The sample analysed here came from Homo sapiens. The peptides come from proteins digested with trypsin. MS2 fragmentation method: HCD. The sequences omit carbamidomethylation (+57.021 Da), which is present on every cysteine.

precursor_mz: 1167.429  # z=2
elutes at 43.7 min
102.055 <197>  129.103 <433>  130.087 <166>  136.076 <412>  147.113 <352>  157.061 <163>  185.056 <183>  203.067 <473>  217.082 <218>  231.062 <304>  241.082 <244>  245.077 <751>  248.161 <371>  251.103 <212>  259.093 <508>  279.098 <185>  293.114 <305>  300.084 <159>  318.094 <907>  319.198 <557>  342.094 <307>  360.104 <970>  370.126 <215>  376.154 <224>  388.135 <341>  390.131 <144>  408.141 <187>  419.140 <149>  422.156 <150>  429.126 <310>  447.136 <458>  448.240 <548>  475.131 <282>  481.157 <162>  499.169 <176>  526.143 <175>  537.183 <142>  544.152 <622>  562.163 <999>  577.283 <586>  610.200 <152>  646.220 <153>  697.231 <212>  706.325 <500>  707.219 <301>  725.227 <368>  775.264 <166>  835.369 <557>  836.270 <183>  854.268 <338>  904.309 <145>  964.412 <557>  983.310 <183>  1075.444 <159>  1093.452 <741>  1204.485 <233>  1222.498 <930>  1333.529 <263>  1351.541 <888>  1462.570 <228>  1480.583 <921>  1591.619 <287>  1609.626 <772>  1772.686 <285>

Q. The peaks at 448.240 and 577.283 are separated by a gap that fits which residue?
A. The step is 129.043; glutamate (E) has residue mass 129.043 and matches it.

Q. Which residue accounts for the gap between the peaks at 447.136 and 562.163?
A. The difference is 115.027, which corresponds to aspartate (D), residue mass 115.027.

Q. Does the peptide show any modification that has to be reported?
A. The answer is no.

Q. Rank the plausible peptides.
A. SDDEDYEEEEEEEEEEATK (firm)

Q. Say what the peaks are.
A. 102.055 [Imm-E]; 129.103 [y1-H2O]; 130.087 [y1-NH3]; 136.076 [Imm-Y]; 147.113 [y1]; 185.056 [b2-H2O]; 203.067 [b2]; 217.082 [internal DE-CO]; 231.062 [internal DD]; 241.082 [internal EE-H2O]; 245.077 [internal DE]; 248.161 [y2]; 251.103 [internal DY-CO]; 259.093 [internal EE]; 279.098 [internal DY]; 293.114 [internal YE]; 300.084 [b3-H2O]; 318.094 [b3]; 319.198 [y3]; 342.094 [internal DDE-H2O]; 360.104 [internal DDE]; 370.126 [internal EEE-H2O]; 388.135 [internal EEE]; 390.131 [internal EDY-H2O]; 408.141 [internal EDY]; 419.140 [a4]; 422.156 [internal YEE]; 429.126 [b4-H2O]; 447.136 [b4]; 448.240 [y4]; 475.131 [internal DDED]; 537.183 [internal EDYE]; 544.152 [b5-H2O]; 562.163 [b5]; 577.283 [y5]; 697.231 [a6]; 706.325 [y6]; 707.219 [b6-H2O]; 725.227 [b6]; 835.369 [y7]; 854.268 [b7]; 964.412 [y8]; 983.310 [b8]; 1075.444 [y9-H2O]; 1093.452 [y9]; 1204.485 [y10-H2O]; 1222.498 [y10]; 1333.529 [y11-H2O]; 1351.541 [y11]; 1462.570 [y12-H2O]; 1480.583 [y12]; 1591.619 [y13-H2O]; 1609.626 [y13]; 1772.686 [y14]

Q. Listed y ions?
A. y1, y2, y3, y4, y5, y6, y7, y8, y9, y10, y11, y12, y13 and y14.

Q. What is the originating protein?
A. Ceramide synthase 3 (CERS3, Q8IU89), residues 340 to 358.